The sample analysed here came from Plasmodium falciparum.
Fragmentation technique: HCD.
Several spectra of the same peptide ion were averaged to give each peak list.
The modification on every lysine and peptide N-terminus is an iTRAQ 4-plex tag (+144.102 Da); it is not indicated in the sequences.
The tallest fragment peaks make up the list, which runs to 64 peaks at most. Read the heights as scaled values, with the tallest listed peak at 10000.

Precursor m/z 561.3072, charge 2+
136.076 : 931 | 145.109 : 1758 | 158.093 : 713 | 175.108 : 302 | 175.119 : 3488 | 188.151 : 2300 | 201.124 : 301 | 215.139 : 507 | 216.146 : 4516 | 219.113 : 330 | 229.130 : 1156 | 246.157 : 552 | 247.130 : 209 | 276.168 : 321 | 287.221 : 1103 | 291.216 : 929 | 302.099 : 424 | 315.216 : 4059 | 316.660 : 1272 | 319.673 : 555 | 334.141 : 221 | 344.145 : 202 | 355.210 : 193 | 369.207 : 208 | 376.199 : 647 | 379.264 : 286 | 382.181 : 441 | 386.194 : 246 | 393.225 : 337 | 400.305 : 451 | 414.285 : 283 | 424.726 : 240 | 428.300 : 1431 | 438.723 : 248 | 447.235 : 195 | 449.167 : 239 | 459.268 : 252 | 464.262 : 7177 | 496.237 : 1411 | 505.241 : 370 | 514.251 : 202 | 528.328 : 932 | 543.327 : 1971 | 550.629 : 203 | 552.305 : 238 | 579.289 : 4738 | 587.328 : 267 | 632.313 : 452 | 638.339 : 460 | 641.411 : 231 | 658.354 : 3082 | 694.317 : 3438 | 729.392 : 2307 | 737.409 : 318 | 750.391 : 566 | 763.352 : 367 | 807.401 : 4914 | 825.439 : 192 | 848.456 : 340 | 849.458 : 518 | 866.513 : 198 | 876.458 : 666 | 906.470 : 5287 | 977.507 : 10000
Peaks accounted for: y1+ 175.119; y2+ 246.157; y3+ 393.225; y4+ 464.262; y5+ 579.289; y6+ 694.317; y7+ 807.401; y8+ 906.470; b1+ 216.146; b2+ 315.216; b3+ 428.300; b4+ 543.327; b5+ 658.354; b6+ 729.392; b7+ 876.458; y1-NH3+ 158.093; y2-NH3+ 229.130; y3-NH3+ 376.199; y4-NH3+ 447.235; a1+ 188.151; a2+ 287.221; a3+ 400.305; a7+ 848.456; precursor-H2O++ 552.305; int AF 219.113; int DDA 302.099; int DAF 334.141; int IDD 344.145; int DDAF 449.167; tag ion 145.109
Proposed peptides:
#1 AVIDDAFAR 0.99
Mods: only the fixed ones | Calculated monoisotopic mass: 1120.5999 Da | Bond coverage: 8 of 8